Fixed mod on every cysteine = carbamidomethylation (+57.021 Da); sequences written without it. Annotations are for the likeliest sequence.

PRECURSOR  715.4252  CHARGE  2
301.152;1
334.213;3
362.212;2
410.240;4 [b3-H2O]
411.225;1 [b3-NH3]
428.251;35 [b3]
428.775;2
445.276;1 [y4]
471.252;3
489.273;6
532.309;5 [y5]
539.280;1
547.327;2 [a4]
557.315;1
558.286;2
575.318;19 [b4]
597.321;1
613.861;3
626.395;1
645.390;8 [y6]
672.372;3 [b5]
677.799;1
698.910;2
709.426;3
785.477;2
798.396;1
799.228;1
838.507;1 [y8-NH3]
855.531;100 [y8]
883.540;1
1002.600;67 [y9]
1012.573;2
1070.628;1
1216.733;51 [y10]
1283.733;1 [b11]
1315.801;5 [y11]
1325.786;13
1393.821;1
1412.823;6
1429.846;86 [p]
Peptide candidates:
* NVK(hib)FPILSANIK (good)
Chemical formula: C67H112N16O18; Calculated monoisotopic mass: 1428.8341 Da; Explained intensity: 86%; Cleavages seen: 9 of 11; Observed mass: 1428.836 Da

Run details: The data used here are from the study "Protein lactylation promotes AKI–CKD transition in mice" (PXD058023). The specimen is from Mus musculus. Experimental condition: material: kidney. Proteolytic enzyme: trypsin. Mass spectrometer used: timsTOF Pro. Note that fragments of known charge are reported as if singly charged.